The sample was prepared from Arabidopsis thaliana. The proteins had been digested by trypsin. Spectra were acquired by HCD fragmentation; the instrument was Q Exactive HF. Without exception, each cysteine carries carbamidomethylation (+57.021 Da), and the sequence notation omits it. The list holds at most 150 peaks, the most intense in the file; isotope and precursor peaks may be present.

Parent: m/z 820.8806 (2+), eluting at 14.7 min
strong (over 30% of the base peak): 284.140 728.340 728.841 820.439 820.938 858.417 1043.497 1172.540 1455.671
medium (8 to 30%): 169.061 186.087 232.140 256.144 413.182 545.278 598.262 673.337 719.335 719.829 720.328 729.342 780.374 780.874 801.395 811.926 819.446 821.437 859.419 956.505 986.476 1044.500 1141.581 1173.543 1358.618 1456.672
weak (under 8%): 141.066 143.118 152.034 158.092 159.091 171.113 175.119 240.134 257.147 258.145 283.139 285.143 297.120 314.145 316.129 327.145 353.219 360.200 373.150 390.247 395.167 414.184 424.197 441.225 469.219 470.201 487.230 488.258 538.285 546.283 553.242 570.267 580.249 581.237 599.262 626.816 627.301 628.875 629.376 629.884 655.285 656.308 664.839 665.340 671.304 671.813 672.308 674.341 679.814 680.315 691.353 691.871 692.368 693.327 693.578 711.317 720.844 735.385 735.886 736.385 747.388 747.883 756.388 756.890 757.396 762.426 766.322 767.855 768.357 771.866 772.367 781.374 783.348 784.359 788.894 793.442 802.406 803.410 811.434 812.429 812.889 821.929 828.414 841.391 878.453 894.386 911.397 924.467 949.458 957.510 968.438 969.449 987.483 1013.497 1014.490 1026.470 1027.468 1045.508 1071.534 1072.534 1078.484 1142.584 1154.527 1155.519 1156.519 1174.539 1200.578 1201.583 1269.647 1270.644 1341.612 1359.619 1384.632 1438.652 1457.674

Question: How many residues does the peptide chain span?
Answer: Number of residues: 15.

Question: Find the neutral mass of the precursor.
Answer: It comes to 1639.747 Da, via (m/z − 1.00728) × 2.

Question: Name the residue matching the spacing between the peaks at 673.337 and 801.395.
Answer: It works out to 128.058, which fits glutamine (Q) (residue mass 128.059).

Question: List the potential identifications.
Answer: GQPWEGQGQQGQQGR (prob. 99%)

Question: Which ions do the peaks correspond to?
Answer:
y13^2+: 728.340
y10: 1043.497
y13^2+ isotope: 728.841
y11: 1172.540
y8: 858.417
int(PW): 284.140
y13: 1455.671
y10 isotope: 1044.500
int(PW-CO): 256.144
int(PWE): 413.182
y11 isotope: 1173.543
y13 isotope: 1456.672
y13-NH3^2+: 719.829
y5: 545.278
b2: 186.087
y6: 673.337
y12: 1358.618
y8 isotope: 859.419
y9: 986.476
y13-NH3^2+ isotope: 720.328
b5: 598.262
y13-H2O^2+: 719.335
b2-NH3: 169.061
y2: 232.140
y13^2+ 2nd isotope: 729.342
y7: 801.395
y3: 360.200
y12 isotope: 1359.619
y12^2+: 679.814
y11-NH3: 1155.519
y10-NH3: 1026.470
y1: 175.119
y11-H2O: 1154.527
b7: 783.348
int(PWEG): 470.201
y12-NH3^2+: 671.304
int(PW) isotope: 285.143
immonium W: 159.091
y8-NH3: 841.391
int(PWE) isotope: 414.184
int(WE): 316.129
y9 isotope: 987.483
y12^2+ isotope: 680.315
y9-NH3: 969.449
y4: 488.258
y6-NH3: 656.308
b3: 283.139
y6 isotope: 674.341
int(PW-CO) isotope: 257.147
b4: 469.219
y10-NH3 isotope: 1027.468
y5 isotope: 546.283
b6: 655.285
y13-NH3: 1438.652
y11-NH3 isotope: 1156.519
b5 isotope: 599.262
y11 2nd isotope: 1174.539
y13 2nd isotope: 1457.674
b5-NH3: 581.237
a4: 441.225
y10 2nd isotope: 1045.508
b5-H2O: 580.249
a5: 570.267
int(WEG): 373.150
int(QGQ): 314.145
b7-NH3: 766.322
a2: 158.092

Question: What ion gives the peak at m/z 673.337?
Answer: m/z 673.337 represents y6, namely the last 6 residues (QGQQGR), charge 1+.

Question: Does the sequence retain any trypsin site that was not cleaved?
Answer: There are none.

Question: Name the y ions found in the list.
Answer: y1, y2, y3, y4, y5, y6, y7, y8, y9, y10, y11, y12 and y13.

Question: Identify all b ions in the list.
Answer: b2, b3, b4, b5, b6 and b7.